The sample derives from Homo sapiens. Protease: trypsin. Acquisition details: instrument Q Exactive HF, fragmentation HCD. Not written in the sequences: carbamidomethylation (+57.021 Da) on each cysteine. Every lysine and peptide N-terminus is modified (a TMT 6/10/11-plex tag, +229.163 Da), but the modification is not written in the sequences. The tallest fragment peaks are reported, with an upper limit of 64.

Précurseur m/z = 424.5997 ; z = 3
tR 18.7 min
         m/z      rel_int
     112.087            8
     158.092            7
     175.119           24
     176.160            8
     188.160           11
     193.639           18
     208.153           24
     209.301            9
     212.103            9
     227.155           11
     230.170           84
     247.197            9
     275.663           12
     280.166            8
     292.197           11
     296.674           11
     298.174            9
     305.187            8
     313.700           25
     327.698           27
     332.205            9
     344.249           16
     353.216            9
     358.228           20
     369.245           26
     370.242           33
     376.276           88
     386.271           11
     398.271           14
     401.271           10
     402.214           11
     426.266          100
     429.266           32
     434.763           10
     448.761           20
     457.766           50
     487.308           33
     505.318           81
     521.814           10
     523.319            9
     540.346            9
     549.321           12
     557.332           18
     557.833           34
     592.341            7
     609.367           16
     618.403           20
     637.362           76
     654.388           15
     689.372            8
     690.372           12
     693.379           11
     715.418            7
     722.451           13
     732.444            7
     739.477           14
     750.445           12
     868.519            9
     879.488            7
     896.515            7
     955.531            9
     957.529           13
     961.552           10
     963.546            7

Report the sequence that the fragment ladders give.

Precursor (3+) at m/z 424.5997: neutral mass 1270.777 Da.

y series | from C-terminus | start H2O + H+ (19.018):
y1 376.276: +357.258 = K(+229.16)
y2 505.318: +129.042 = E
y3 618.403: +113.085 = L/I
y4 732.444: +114.041 = N
Mass difference, last y ion to MH+: 539.34 = a gap that this step does not resolve

The b series goes from the N-terminus, and its starting value is a proton (1.007):
b1 386.271: +385.264 = R with the terminal +229.16
b3 540.346: +154.075 = a mass that would fit G + P
b4 654.388: +114.042 = N
b6 896.515: +242.127 = a mass that would fit E + L/I
Gap from the last b ion to MH+ - H2O: 357.26 = K(+229.16)

Result: R<gap 154.075>NLEK, incomplete where a mass is shown. L stands for leucine or isoleucine, which have the same mass.

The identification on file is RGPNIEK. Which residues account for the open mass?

GP accounts for the 154.075 gap (calc. 154.074).
Its calculated mass is 1270.776 Da, and the precursor gives 1270.777.

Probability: 0.99
Labelled peaks:
| m/z | ion |
|---|---|
| 376.276 | y1 |
| 505.318 | y2 |
| 618.403 | y3 |
| 732.444 | y4 |
| 386.271 | b1 |
| 193.639 | b1 2+ |
| 540.346 | b3 |
| 654.388 | b4 |
| 327.698 | b4 2+ |
| 896.515 | b6 |
| 448.761 | b6 2+ |
| 487.308 | y2-H2O |
| 715.418 | y4-NH3 |
| 426.266 | b2-NH3 |
| 523.319 | b3-NH3 |
| 637.362 | b4-NH3 |
| 750.445 | b5-NH3 |
| 879.488 | b6-NH3 |
| 868.519 | a6 |
| 212.103 | internal-PN |
| 112.087 | imm. R-NH3 |
| 230.170 | tag ion |